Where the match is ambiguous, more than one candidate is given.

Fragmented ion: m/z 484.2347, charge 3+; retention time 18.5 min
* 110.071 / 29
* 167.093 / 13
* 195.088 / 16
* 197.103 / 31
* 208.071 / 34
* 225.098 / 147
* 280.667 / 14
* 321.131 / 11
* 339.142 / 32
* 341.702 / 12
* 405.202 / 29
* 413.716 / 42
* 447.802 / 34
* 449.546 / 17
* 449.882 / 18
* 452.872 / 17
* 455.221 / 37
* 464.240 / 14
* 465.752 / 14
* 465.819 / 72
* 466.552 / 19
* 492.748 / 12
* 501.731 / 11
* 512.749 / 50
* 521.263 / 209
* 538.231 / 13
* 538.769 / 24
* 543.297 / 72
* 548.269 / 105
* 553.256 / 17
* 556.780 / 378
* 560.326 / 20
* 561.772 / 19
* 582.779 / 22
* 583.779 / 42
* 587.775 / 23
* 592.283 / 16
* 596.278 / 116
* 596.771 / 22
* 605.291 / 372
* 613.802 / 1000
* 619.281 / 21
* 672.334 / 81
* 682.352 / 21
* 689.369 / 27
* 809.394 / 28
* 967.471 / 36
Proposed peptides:
- SHNAGGTHEATRGR	99%
Modifications: none
Formula: C56H91N25O21
Precursor error: +0.1 ppm
Share of listed intensity explained: 81%
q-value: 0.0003
Protein match: Cartilage intermediate layer protein 2 (Cilp2, D3Z7H8)
Neutral mass: 1449.682 Da
Ions assigned: y12++ = 613.802, y11++ = 556.780, y12-NH3++ = 605.291, y10++ = 521.263, b2 = 225.098, y11-NH3++ = 548.269, y6-NH3 = 672.334, y5-NH3 = 543.297, y10-NH3++ = 512.749, y7++ = 413.716, y13+++ = 455.221, y9-NH3 = 967.471, b3 = 339.142, a2 = 197.103, y7-NH3++ = 405.202, imm H = 110.071, y7-NH3 = 809.394, y6 = 689.369, y5 = 560.326, y8++ = 464.240, y5++ = 280.667, y9++ = 492.748, b3-H2O = 321.131

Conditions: The sample originates from Mus musculus. Sample details: strain: CBB6F1; material: mandible (dentary); genotype: wild type; treatment: post-mortem at 21 °C; time: 24 h post-mortem. Digestion protease: trypsin. Instrument | Q Exactive.